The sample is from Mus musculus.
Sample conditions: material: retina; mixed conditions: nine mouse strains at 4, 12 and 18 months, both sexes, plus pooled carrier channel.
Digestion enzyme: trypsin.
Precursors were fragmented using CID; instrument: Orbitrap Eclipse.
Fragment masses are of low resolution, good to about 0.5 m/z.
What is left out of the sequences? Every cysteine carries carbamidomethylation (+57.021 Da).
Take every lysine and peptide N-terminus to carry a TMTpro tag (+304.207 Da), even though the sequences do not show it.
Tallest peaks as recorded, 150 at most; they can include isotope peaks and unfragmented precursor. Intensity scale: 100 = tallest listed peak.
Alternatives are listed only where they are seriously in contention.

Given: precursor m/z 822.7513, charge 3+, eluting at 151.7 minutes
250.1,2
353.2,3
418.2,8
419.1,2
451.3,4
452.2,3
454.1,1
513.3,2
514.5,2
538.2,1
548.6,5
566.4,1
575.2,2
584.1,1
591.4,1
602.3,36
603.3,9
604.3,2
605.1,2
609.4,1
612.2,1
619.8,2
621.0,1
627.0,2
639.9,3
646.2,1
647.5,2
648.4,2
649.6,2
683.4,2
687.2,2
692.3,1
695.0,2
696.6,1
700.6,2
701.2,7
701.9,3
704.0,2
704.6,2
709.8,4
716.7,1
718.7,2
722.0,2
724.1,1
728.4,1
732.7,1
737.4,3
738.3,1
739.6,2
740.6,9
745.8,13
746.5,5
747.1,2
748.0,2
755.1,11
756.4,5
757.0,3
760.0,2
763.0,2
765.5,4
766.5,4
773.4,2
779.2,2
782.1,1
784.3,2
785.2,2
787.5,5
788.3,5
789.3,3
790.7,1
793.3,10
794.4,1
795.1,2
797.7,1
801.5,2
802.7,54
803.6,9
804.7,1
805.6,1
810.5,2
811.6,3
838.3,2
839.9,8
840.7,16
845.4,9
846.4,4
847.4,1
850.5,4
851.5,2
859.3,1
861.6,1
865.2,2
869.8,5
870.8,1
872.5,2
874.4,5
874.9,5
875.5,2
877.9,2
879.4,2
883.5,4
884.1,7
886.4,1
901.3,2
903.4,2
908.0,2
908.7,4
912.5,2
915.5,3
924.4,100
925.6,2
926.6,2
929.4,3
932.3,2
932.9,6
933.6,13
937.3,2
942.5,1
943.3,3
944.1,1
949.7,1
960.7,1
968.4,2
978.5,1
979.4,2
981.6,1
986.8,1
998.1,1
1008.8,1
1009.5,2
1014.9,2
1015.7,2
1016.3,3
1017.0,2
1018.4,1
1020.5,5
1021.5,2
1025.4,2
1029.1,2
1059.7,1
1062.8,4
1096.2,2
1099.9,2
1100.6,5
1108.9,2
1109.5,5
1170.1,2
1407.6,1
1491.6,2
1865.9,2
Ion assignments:
| m/z | ion |
|---|---|
| 250.1 | y2 |
| 418.2 | y4 |
| 602.3 | y6 |
| 701.2 | y7 |
| 788.3 | y8 |
| 845.4 | y9 |
| 737.4 | b4 |
| 850.5 | b5 |
| 1020.5 | b7 |
| 704.6 | b10 2+ |
| 755.1 | b11 2+ |
| 811.6 | b12 2+ |
| 839.9 | b13 2+ |
| 883.5 | b14 2+ |
| 932.9 | b15 2+ |
| 745.8 | b11-H2O 2+ |
| 802.7 | b12-H2O 2+ |
| 924.4 | b15-H2O 2+ |
| 419.1 | y4 isotope |
| 603.3 | y6 isotope |
| 738.3 | b4 isotope |
| 789.3 | y8 isotope |
| 846.4 | y9 isotope |
| 851.5 | b5 isotope |
| 1021.5 | b7 isotope |
Peptide: FADVLGLEEETLGSVPSPACA (prob. 0.90)
Chemical formula: C102[13C]7H173N23[15N]2O37S; Theoretical neutral mass: 2465.2320 Da; Organism: Mus musculus; Peptide ends: one end was not made by the enzyme; Residues the ladder does not order: F1-V4, G6-L7, P16-S17, P18-A19, C20-A21